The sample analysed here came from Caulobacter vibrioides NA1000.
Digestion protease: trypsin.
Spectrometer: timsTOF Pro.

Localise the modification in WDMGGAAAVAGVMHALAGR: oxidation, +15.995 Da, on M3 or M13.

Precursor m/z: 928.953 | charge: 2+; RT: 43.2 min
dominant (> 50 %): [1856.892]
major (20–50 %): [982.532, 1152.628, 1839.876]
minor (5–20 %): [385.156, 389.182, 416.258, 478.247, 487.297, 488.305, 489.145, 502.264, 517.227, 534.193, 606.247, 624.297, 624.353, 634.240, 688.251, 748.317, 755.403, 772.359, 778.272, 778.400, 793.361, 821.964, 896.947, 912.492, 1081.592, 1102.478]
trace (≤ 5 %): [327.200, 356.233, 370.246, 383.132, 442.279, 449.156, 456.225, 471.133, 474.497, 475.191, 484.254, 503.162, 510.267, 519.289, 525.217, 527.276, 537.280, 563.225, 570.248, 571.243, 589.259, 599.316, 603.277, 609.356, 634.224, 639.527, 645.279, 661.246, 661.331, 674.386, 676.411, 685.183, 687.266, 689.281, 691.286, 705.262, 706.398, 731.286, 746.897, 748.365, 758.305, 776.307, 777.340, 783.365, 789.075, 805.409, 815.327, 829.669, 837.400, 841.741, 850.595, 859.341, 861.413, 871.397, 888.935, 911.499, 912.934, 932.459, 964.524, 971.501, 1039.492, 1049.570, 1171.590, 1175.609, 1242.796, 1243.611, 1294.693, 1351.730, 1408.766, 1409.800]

The modification is assigned to M3: WDM(ox)GGAAAVAGVMHALAGR. Checked against y7 at 755.403, y10 at 982.532 and y12 at 1152.628: M3 fits, no fit for M13.

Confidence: near certain, 99%
Matched peaks: 1856.892 parent; 982.532 y10; 1152.628 y12; 755.403 y7; 624.353 y6; 1081.592 y11; 416.258 y4; 1102.478 b12; 896.947 parent-CH4SO++; 487.297 y5; 778.400 y17++; 449.156 b3; 634.224 b6; 776.307 b8; 705.262 b7; 758.305 b8-H2O; 1408.766 y16; 327.200 VAGV internal; 687.266 b7-H2O; 1351.730 y15; 911.499 y9; 1294.693 y14